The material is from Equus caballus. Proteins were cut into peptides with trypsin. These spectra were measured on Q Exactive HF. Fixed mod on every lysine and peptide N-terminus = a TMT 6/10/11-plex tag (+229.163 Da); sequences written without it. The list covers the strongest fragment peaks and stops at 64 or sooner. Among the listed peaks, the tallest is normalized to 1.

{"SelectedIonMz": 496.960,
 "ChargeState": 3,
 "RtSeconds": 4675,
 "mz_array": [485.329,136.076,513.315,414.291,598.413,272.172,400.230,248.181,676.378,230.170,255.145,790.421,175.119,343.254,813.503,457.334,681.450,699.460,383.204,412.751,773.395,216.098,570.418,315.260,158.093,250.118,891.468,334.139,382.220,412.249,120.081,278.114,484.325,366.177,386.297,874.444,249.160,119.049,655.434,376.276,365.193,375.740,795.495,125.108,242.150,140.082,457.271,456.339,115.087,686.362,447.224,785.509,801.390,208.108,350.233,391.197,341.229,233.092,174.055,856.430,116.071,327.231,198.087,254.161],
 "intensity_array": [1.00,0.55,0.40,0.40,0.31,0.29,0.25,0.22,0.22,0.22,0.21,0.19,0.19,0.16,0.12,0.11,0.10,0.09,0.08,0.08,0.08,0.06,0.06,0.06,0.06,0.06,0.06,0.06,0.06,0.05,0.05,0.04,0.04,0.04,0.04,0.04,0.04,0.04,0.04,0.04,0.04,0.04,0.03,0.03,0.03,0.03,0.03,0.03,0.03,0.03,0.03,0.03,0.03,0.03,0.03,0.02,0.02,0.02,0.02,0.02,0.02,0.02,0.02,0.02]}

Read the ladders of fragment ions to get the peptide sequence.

The precursor ion at m/z 496.960 carries charge 3+, so its neutral mass is 1487.858 Da.

The y series is read from the C-terminus and starts from water plus a proton (19.018):
y1 175.119: +156.101 = R
y2 272.172: +97.053 = P
y3 400.230: +128.058 = Q
y4 513.315: +113.085 = L/I
y5 676.378: +163.063 = Y
y6 790.421: +114.043 = N
y7 891.468: +101.047 = T
The last y ion falls 597.40 short of MH+, which corresponds to a gap, not read here

b ladder from the N-terminus, baseline proton = 1.007:
b1 343.254: +342.247 = L/I with the terminal +229.16
b2 414.291: +71.037 = A
b3 485.329: +71.038 = A
b4 598.413: +113.084 = L/I
b5 699.460: +101.047 = T
b6 813.503: +114.043 = N

Peptide match LAALTNYLQPR; calc. mass 1487.866 Da. Caveat: nothing in these steps tells L from I.

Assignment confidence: firm
Labelled peaks:
485.329,b3
136.076,Y immonium
513.315,y4
414.291,b2
598.413,b4
272.172,y2
400.230,y3
676.378,y5
230.170,whole tag
255.145,y2-NH3
790.421,y6
175.119,y1
343.254,b1
813.503,b6
457.334,a3
681.450,b5-H2O
699.460,b5
383.204,y3-NH3
773.395,y6-NH3
216.098,internal-TN
570.418,a4
315.260,a1
158.093,y1-NH3
250.118,internal-NY-CO
891.468,y7
382.220,y3-H2O
278.114,internal-NY
386.297,a2
874.444,y7-NH3
795.495,b6-H2O
242.150,internal-LQ
785.509,a6
391.197,internal-NYL
198.087,internal-TN-H2O
254.161,y2-H2O